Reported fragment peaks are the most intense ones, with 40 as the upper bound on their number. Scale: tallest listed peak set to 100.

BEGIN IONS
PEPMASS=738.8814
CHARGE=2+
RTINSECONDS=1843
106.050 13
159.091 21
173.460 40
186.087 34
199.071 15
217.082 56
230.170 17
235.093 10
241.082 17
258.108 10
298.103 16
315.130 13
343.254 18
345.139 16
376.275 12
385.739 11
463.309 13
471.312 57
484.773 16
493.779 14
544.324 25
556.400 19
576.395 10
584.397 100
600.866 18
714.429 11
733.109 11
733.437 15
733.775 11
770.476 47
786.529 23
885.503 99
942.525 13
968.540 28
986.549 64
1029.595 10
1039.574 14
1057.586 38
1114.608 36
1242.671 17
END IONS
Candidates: {"[TMT6plex]-LQIWDTAGQES": "99%"}
Error: +1.6 ppm; Share of listed intensity explained: 72%; Bond coverage: 10 of 10; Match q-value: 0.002; Order not fixed by the main ion series: none
Ions assigned:
m/z 106.050: y1
m/z 159.091: imm. W
m/z 186.087: int. GQ
m/z 217.082: y2-H2O
m/z 230.170: intact tag
m/z 235.093: y2
m/z 258.108: int. QE
m/z 315.130: int. GQE
m/z 343.254: b1
m/z 345.139: y3-H2O
m/z 471.312: b2
m/z 556.400: a3
m/z 584.397: b3
m/z 770.476: b4
m/z 885.503: b5
m/z 968.540: b6-H2O
m/z 986.549: b6
m/z 1029.595: a7
m/z 1039.574: b7-H2O
m/z 1057.586: b7
m/z 1114.608: b8
m/z 1242.671: b9

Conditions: The biological source of the sample is Homo sapiens. Experimental condition: material: sperm from semen; clinical group: normal. The enzyme used for digestion was trypsin. Spectra from Orbitrap Fusion, fragmentation method HCD.